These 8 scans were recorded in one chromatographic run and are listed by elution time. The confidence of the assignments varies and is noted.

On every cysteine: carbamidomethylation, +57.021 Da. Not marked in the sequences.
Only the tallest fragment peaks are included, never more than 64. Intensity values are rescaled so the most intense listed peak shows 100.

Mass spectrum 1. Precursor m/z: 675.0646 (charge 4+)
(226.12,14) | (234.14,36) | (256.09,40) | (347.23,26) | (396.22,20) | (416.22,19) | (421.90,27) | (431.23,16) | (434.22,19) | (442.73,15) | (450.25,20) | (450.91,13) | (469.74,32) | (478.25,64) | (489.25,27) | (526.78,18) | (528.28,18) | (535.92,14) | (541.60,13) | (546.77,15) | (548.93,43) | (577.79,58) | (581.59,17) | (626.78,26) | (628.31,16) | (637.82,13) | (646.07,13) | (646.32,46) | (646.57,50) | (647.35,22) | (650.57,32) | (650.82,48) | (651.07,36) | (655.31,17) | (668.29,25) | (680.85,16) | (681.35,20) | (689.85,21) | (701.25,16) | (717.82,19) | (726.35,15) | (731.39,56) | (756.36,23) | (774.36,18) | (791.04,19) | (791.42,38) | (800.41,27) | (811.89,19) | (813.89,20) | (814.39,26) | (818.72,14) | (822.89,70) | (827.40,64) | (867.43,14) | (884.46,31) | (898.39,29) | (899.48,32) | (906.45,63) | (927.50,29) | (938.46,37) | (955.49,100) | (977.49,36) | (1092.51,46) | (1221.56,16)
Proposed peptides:
- KTARPNSEAPLSGS[Phospho]EDADDSNKLSK 0.45
- KTARPNSEAPLS[Phospho]GSEDADDSNKLSK 0.40
These differ only in where the modification sits.
Protein: Eukaryotic translation initiation factor 5B (Eif5b, Q05D44)
Fragment ions (first sequence):
(226.12,14) (?) | (234.14,36) (y2) | (256.09,40) (?) | (347.23,26) (y3) | (396.22,20) (y7++) | (416.22,19) (?) | (421.90,27) (?) | (431.23,16) (?) | (434.22,19) (b8-NH3++) | (442.73,15) (b8++) | (450.25,20) (?) | (450.91,13) (?) | (469.74,32) (b9-NH3++) | (478.25,64) (b9++) | (489.25,27) (y9++) | (526.78,18) (b10++) | (528.28,18) (?) | (535.92,14) (?) | (541.60,13) (?) | (546.77,15) (y10++) | (548.93,43) (?) | (577.79,58) (?) | (581.59,17) (y16+++) | (626.78,26) (?) | (628.31,16) (?) | (637.82,13) (?) | (646.07,13) (?) | (646.32,46) (?) | (646.57,50) (?) | (647.35,22) (?) | (650.57,32) (prec-H3PO4++++) | (650.82,48) (prec-H3PO4++++ 13C) | (651.07,36) (prec-H3PO4++++ 13C2) | (655.31,17) (?) | (668.29,25) (?) | (680.85,16) (?) | (681.35,20) (?) | (689.85,21) (b14-H3PO4++) | (701.25,16) (?) | (717.82,19) (y14-H3PO4++) | (726.35,15) (?) | (731.39,56) (?) | (756.36,23) (?) | (774.36,18) (y15-H3PO4++) | (791.04,19) (?) | (791.42,38) (y7) | (800.41,27) (?) | (811.89,19) (b16-H3PO4++) | (813.89,20) (?) | (814.39,26) (?) | (818.72,14) (?) | (822.89,70) (y16-H3PO4++) | (827.40,64) (?) | (867.43,14) (b8-NH3) | (884.46,31) (b8) | (898.39,29) (y17-H2O++) | (899.48,32) (?) | (906.45,63) (y8) | (927.50,29) (a9) | (938.46,37) (b9-NH3) | (955.49,100) (b9) | (977.49,36) (y9) | (1092.51,46) (y10) | (1221.56,16) (y11)

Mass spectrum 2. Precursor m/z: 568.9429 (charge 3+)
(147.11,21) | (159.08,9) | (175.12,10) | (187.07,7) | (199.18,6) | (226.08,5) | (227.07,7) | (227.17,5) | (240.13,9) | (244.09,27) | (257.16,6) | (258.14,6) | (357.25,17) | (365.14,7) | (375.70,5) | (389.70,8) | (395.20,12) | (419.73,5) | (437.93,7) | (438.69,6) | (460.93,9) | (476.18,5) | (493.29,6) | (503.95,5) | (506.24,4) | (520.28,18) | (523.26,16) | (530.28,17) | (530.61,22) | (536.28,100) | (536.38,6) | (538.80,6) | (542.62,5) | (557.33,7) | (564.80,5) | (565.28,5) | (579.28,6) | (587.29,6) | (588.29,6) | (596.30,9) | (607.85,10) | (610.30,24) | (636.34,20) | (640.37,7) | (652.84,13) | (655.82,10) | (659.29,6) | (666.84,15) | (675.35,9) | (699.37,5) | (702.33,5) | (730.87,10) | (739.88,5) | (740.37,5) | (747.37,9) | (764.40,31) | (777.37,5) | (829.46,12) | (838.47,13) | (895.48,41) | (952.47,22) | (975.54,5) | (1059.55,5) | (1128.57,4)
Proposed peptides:
- [Gln->pyro-Glu]-QDS[Phospho]PTKRPALCIQK 0.98
Precursor mass error: +0.2 ppm
Backbone bonds with an ion: 9 of 13
Protein: Small G protein signaling modulator 1 (Sgsm1, Q8BPQ7)
Fragment ions:
(147.11,21) (y1) | (159.08,9) (?) | (175.12,10) (?) | (187.07,7) (?) | (199.18,6) (?) | (226.08,5) (?) | (227.07,7) (b2) | (227.17,5) (?) | (240.13,9) (?) | (244.09,27) (?) | (257.16,6) (y2-H2O) | (258.14,6) (y2-NH3) | (357.25,17) (?) | (365.14,7) (?) | (375.70,5) (?) | (389.70,8) (b7-H3PO4++) | (395.20,12) (?) | (419.73,5) (?) | (437.93,7) (y11+++) | (438.69,6) (b7++) | (460.93,9) (?) | (476.18,5) (?) | (493.29,6) (y8++) | (503.95,5) (?) | (506.24,4) (?) | (520.28,18) (?) | (523.26,16) (?) | (530.28,17) (b10-H3PO4++) | (530.61,22) (?) | (536.28,100) (prec-H3PO4+++) | (536.38,6) (?) | (538.80,6) (?) | (542.62,5) (?) | (557.33,7) (y9++) | (564.80,5) (?) | (565.28,5) (?) | (579.28,6) (b10++) | (587.29,6) (?) | (588.29,6) (?) | (596.30,9) (?) | (607.85,10) (y10++) | (610.30,24) (b11-H3PO4++) | (636.34,20) (?) | (640.37,7) (?) | (652.84,13) (?) | (655.82,10) (?) | (659.29,6) (b11++) | (666.84,15) (b12-H3PO4++) | (675.35,9) (?) | (699.37,5) (?) | (702.33,5) (?) | (730.87,10) (b13-H3PO4++) | (739.88,5) (y12++) | (740.37,5) (?) | (747.37,9) (?) | (764.40,31) (?) | (777.37,5) (?) | (829.46,12) (y7) | (838.47,13) (?) | (895.48,41) (?) | (952.47,22) (?) | (975.54,5) (?) | (1059.55,5) (b10-H3PO4) | (1128.57,4) (?)
Probable second peptide in the scan: DAGMQLQGYR (2+), giving y1 = 175.12, b2 = 187.07, b3 = 244.09, y3 = 395.20, y4 = 523.26, y5 = 636.34, y6 = 764.40, y8 = 952.47

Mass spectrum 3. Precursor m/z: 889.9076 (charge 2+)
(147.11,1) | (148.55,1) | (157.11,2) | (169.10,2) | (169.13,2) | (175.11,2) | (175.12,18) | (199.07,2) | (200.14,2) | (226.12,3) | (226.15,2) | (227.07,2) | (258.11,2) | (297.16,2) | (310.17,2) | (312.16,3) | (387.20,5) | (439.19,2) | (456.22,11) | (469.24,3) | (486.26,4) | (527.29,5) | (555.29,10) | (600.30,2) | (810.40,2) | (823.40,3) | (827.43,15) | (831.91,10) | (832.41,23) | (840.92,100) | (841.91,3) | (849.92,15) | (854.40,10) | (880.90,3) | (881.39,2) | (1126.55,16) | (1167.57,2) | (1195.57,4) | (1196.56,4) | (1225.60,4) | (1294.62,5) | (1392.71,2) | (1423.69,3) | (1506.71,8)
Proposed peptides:
- RTES[Phospho]VPSDINNPVDR 0.99
Precursor mass error: +0.6 ppm
Backbone bonds with an ion: 7 of 14
Protein: Kinase suppressor of Ras 1 (Ksr1, Q61097)
Fragment ions:
(147.11,1) (?) | (148.55,1) (?) | (157.11,2) (y1-H2O) | (169.10,2) (?) | (169.13,2) (?) | (175.11,2) (?) | (175.12,18) (y1) | (199.07,2) (?) | (200.14,2) (?) | (226.12,3) (?) | (226.15,2) (?) | (227.07,2) (?) | (258.11,2) (?) | (297.16,2) (?) | (310.17,2) (?) | (312.16,3) (int PVD) | (387.20,5) (b3) | (439.19,2) (?) | (456.22,11) (b4-H3PO4) | (469.24,3) (y4-NH3) | (486.26,4) (y4) | (527.29,5) (?) | (555.29,10) (b5-H3PO4) | (600.30,2) (y5) | (810.40,2) (y7-NH3) | (823.40,3) (?) | (827.43,15) (y7) | (831.91,10) (?) | (832.41,23) (?) | (840.92,100) (prec-H3PO4++) | (841.91,3) (?) | (849.92,15) (?) | (854.40,10) (b8-H3PO4) | (880.90,3) (prec-H2O++) | (881.39,2) (prec-NH3++) | (1126.55,16) (y10) | (1167.57,2) (?) | (1195.57,4) (b11-H3PO4) | (1196.56,4) (?) | (1225.60,4) (y11) | (1294.62,5) (y12-H3PO4) | (1392.71,2) (?) | (1423.69,3) (y13-H3PO4) | (1506.71,8) (b14-H3PO4)

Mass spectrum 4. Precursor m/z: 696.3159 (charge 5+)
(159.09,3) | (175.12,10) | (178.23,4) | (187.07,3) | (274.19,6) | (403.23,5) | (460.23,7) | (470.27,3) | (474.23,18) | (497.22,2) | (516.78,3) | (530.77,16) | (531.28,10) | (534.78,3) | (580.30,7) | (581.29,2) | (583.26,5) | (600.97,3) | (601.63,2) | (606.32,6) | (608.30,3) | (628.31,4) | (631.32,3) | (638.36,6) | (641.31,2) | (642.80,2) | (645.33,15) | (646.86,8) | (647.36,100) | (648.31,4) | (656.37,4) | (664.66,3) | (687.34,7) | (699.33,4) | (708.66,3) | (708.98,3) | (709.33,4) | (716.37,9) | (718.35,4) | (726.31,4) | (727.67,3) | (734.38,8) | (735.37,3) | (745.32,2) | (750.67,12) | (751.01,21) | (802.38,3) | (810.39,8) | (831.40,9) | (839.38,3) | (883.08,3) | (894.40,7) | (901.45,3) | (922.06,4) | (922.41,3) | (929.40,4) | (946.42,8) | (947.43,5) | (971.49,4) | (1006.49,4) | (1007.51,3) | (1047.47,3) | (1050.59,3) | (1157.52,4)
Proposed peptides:
- RHSSDINHLVTQGRES[Phospho]PEGSYTDDANQEVR 0.70
- RHSSDINHLVTQGRESPEGS[Phospho]YTDDANQEVR 0.15
- RHSSDINHLVT[Phospho]QGRESPEGSYTDDANQEVR 0.10
These differ only in where the modification sits.
Protein: Formin-binding protein 1-like (Fnbp1l, Q8K012)
Fragment ions (first sequence):
(159.09,3) (?) | (175.12,10) (y1) | (178.23,4) (?) | (187.07,3) (?) | (274.19,6) (y2) | (403.23,5) (y3) | (460.23,7) (?) | (470.27,3) (?) | (474.23,18) (b8++) | (497.22,2) (?) | (516.78,3) (?) | (530.77,16) (b9++) | (531.28,10) (y4) | (534.78,3) (?) | (580.30,7) (b10++) | (581.29,2) (?) | (583.26,5) (b5) | (600.97,3) (?) | (601.63,2) (?) | (606.32,6) (?) | (608.30,3) (?) | (628.31,4) (y5-NH3) | (631.32,3) (?) | (638.36,6) (?) | (641.31,2) (?) | (642.80,2) (?) | (645.33,15) (y5) | (646.86,8) (?) | (647.36,100) (?) | (648.31,4) (?) | (656.37,4) (?) | (664.66,3) (?) | (687.34,7) (?) | (699.33,4) (y6-NH3) | (708.66,3) (b18+++) | (708.98,3) (?) | (709.33,4) (?) | (716.37,9) (y6) | (718.35,4) (?) | (726.31,4) (?) | (727.67,3) (b19+++) | (734.38,8) (?) | (735.37,3) (?) | (745.32,2) (?) | (750.67,12) (?) | (751.01,21) (?) | (802.38,3) (?) | (810.39,8) (b7) | (831.40,9) (y7) | (839.38,3) (?) | (883.08,3) (?) | (894.40,7) (?) | (901.45,3) (?) | (922.06,4) (?) | (922.41,3) (?) | (929.40,4) (y8-NH3) | (946.42,8) (y8) | (947.43,5) (b8) | (971.49,4) (?) | (1006.49,4) (?) | (1007.51,3) (?) | (1047.47,3) (y9) | (1050.59,3) (?) | (1157.52,4) (?)

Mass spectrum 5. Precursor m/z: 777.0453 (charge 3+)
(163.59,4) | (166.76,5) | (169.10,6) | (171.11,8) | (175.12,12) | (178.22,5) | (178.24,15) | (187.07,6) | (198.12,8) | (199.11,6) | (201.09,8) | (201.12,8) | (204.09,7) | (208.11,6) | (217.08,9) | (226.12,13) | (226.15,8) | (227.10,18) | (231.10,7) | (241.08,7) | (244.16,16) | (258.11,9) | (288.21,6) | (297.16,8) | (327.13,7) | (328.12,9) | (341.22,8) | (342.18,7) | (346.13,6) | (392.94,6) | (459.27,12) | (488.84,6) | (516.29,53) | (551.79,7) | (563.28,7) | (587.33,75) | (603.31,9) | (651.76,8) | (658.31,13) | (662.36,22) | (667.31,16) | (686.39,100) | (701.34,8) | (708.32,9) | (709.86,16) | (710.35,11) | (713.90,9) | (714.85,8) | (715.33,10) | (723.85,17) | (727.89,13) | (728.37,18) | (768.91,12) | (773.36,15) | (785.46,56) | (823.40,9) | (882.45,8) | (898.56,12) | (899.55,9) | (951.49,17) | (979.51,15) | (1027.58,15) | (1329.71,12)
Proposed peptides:
- FRETKS[Phospho]QESEELVVAGGGGLR 0.55
- FRETKSQES[Phospho]EELVVAGGGGLR 0.40
These differ only in where the modification sits.
Protein: Protein piccolo (Pclo, Q9QYX7)
Fragment ions (first sequence):
(163.59,4) (?) | (166.76,5) (?) | (169.10,6) (?) | (171.11,8) (int VA) | (175.12,12) (y1) | (178.22,5) (?) | (178.24,15) (?) | (187.07,6) (?) | (198.12,8) (?) | (199.11,6) (?) | (201.09,8) (?) | (201.12,8) (?) | (204.09,7) (?) | (208.11,6) (b3-H2O++) | (217.08,9) (int ES) | (226.12,13) (?) | (226.15,8) (?) | (227.10,18) (?) | (231.10,7) (int ET) | (241.08,7) (?) | (244.16,16) (?) | (258.11,9) (int QE) | (288.21,6) (y2) | (297.16,8) (?) | (327.13,7) (?) | (328.12,9) (int ESE-H2O) | (341.22,8) (?) | (342.18,7) (?) | (346.13,6) (int ESE) | (392.94,6) (?) | (459.27,12) (y5) | (488.84,6) (?) | (516.29,53) (y6) | (551.79,7) (?) | (563.28,7) (?) | (587.33,75) (y7) | (603.31,9) (?) | (651.76,8) (b10++) | (658.31,13) (?) | (662.36,22) (b5) | (667.31,16) (b11-H3PO4++) | (686.39,100) (y8) | (701.34,8) (?) | (708.32,9) (?) | (709.86,16) (?) | (710.35,11) (?) | (713.90,9) (?) | (714.85,8) (?) | (715.33,10) (?) | (723.85,17) (b12-H3PO4++) | (727.89,13) (?) | (728.37,18) (?) | (768.91,12) (?) | (773.36,15) (?) | (785.46,56) (y9) | (823.40,9) (?) | (882.45,8) (?) | (898.56,12) (y10) | (899.55,9) (?) | (951.49,17) (?) | (979.51,15) (?) | (1027.58,15) (y11) | (1329.71,12) (?)

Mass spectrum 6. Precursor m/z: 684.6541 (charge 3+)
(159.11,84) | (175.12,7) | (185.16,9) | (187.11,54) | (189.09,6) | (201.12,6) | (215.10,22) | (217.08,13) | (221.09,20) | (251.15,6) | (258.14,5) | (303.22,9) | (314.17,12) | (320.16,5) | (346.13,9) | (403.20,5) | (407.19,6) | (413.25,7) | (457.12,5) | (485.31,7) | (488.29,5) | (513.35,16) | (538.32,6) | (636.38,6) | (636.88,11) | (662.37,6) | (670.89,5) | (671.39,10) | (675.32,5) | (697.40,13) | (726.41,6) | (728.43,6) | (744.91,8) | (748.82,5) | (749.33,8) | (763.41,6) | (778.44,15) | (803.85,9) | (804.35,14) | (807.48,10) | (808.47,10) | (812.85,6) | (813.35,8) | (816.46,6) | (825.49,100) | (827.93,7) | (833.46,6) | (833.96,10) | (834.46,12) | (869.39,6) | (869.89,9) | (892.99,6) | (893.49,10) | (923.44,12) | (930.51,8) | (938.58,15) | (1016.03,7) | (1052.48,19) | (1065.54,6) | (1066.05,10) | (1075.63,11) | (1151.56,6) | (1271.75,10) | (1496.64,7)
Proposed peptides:
- DVVIQDDDVECTMVEKR picked at isotope +1 0.90
Backbone bonds with an ion: 11 of 16
Fragment ions:
(159.11,84) (?) | (175.12,7) (y1) | (185.16,9) (?) | (187.11,54) (a2) | (189.09,6) (?) | (201.12,6) (?) | (215.10,22) (b2) | (217.08,13) (?) | (221.09,20) (?) | (251.15,6) (?) | (258.14,5) (?) | (303.22,9) (y2) | (314.17,12) (b3) | (320.16,5) (?) | (346.13,9) (?) | (403.20,5) (?) | (407.19,6) (?) | (413.25,7) (?) | (457.12,5) (?) | (485.31,7) (?) | (488.29,5) (?) | (513.35,16) (?) | (538.32,6) (?) | (636.38,6) (?) | (636.88,11) (?) | (662.37,6) (y5) | (670.89,5) (?) | (671.39,10) (?) | (675.32,5) (?) | (697.40,13) (?) | (726.41,6) (?) | (728.43,6) (?) | (744.91,8) (?) | (748.82,5) (y12++) | (749.33,8) (y12++ 13C) | (763.41,6) (y6) | (778.44,15) (?) | (803.85,9) (y13-H2O++) | (804.35,14) (y13-NH3++) | (807.48,10) (?) | (808.47,10) (?) | (812.85,6) (y13++) | (813.35,8) (y13++ 13C) | (816.46,6) (?) | (825.49,100) (?) | (827.93,7) (?) | (833.46,6) (?) | (833.96,10) (?) | (834.46,12) (?) | (869.39,6) (y14++) | (869.89,9) (y14++ 13C) | (892.99,6) (?) | (893.49,10) (?) | (923.44,12) (y7) | (930.51,8) (?) | (938.58,15) (?) | (1016.03,7) (?) | (1052.48,19) (y8) | (1065.54,6) (?) | (1066.05,10) (?) | (1075.63,11) (?) | (1151.56,6) (y9) | (1271.75,10) (?) | (1496.64,7) (y12)

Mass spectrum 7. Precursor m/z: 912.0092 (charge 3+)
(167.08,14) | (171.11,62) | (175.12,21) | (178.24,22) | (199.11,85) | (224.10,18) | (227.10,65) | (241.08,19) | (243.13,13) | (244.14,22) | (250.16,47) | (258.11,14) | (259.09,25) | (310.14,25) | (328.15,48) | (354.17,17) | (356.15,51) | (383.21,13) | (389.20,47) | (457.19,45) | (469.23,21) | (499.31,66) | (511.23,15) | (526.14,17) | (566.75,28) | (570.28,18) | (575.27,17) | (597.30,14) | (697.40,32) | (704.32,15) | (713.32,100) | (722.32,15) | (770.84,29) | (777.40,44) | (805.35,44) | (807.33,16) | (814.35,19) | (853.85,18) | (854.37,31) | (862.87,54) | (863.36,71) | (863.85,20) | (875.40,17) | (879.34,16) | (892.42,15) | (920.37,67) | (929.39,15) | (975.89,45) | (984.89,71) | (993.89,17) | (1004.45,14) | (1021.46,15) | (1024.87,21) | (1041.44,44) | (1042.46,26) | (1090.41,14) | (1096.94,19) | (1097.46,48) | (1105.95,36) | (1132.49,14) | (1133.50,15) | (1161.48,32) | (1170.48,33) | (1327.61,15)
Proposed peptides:
- TPEELEDDS[Phospho]DFEQEDYDVRS[Phospho]R 0.99
Precursor mass error: +2.0 ppm
Backbone bonds with an ion: 6 of 20
Protein: Catenin alpha-2 (Ctnna2, Q61301)
Fragment ions:
(167.08,14) (?) | (171.11,62) (a2) | (175.12,21) (y1) | (178.24,22) (?) | (199.11,85) (b2) | (224.10,18) (?) | (227.10,65) (?) | (241.08,19) (?) | (243.13,13) (?) | (244.14,22) (y2-H3PO4) | (250.16,47) (y4-H3PO4++) | (258.11,14) (?) | (259.09,25) (?) | (310.14,25) (b3-H2O) | (328.15,48) (b3) | (354.17,17) (?) | (356.15,51) (int PEE) | (383.21,13) (?) | (389.20,47) (y6-H3PO4++) | (457.19,45) (b4) | (469.23,21) (int PEEL) | (499.31,66) (y4-H3PO4) | (511.23,15) (?) | (526.14,17) (?) | (566.75,28) (?) | (570.28,18) (b5) | (575.27,17) (y9-H3PO4++) | (597.30,14) (?) | (697.40,32) (?) | (704.32,15) (?) | (713.32,100) (y11-H3PO4++) | (722.32,15) (?) | (770.84,29) (y12-H3PO4++) | (777.40,44) (y6-H3PO4) | (805.35,44) (?) | (807.33,16) (?) | (814.35,19) (b7) | (853.85,18) (?) | (854.37,31) (?) | (862.87,54) (?) | (863.36,71) (?) | (863.85,20) (?) | (875.40,17) (?) | (879.34,16) (?) | (892.42,15) (y7-H3PO4) | (920.37,67) (?) | (929.39,15) (?) | (975.89,45) (?) | (984.89,71) (?) | (993.89,17) (?) | (1004.45,14) (?) | (1021.46,15) (y8-H3PO4) | (1024.87,21) (?) | (1041.44,44) (?) | (1042.46,26) (?) | (1090.41,14) (?) | (1096.94,19) (?) | (1097.46,48) (?) | (1105.95,36) (?) | (1132.49,14) (?) | (1133.50,15) (?) | (1161.48,32) (?) | (1170.48,33) (?) | (1327.61,15) (?)

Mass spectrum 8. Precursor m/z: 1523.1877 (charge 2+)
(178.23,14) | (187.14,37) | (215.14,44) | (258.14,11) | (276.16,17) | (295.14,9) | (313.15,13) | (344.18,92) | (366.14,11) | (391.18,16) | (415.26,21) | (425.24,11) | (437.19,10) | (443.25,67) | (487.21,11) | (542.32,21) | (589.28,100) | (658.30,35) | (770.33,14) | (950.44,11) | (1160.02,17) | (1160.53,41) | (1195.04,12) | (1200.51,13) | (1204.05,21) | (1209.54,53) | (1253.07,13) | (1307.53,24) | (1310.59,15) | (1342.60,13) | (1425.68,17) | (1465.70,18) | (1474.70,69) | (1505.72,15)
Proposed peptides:
- TLEVVSPSQSVTGSAGHTPYYQS[Phospho]PTDEK 0.90
Precursor mass error: -1.4 ppm
Backbone bonds with an ion: 8 of 27
Protein: Microtubule-associated protein 1B (Map1b, P14873)
Fragment ions:
(178.23,14) (?) | (187.14,37) (a2) | (215.14,44) (b2) | (258.14,11) (y2-H2O) | (276.16,17) (y2) | (295.14,9) (int PSQ-H2O) | (313.15,13) (int PSQ) | (344.18,92) (b3) | (366.14,11) (?) | (391.18,16) (y3) | (415.26,21) (a4) | (425.24,11) (b4-H2O) | (437.19,10) (?) | (443.25,67) (b4) | (487.21,11) (?) | (542.32,21) (b5) | (589.28,100) (y5) | (658.30,35) (y6-H3PO4) | (770.33,14) (?) | (950.44,11) (?) | (1160.02,17) (y22-H3PO4++) | (1160.53,41) (y22-H3PO4++ 13C) | (1195.04,12) (?) | (1200.51,13) (y22-NH3++) | (1204.05,21) (?) | (1209.54,53) (y10-H3PO4) | (1253.07,13) (y24-H3PO4++) | (1307.53,24) (y10) | (1310.59,15) (y11-H3PO4) | (1342.60,13) (y25-H2O++) | (1425.68,17) (?) | (1465.70,18) (?) | (1474.70,69) (?) | (1505.72,15) (?)

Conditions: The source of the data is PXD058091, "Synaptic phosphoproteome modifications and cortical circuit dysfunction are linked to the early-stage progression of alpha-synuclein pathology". This one is from Mus musculus. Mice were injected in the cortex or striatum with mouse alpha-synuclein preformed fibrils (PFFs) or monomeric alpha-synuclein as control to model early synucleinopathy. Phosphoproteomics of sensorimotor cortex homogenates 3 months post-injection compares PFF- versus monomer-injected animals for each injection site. The sample: strain: C57; material: sensorimotor cortex homogenate; treatment: alpha-synuclein preformed fibrils; time: 3 months post-injection; extract: phosphopeptide enrichment (PolyMAC). Peptides were produced with trypsin as the protease. The mass spectrometer used was Orbitrap Fusion Lumos, with HCD as the fragmentation method.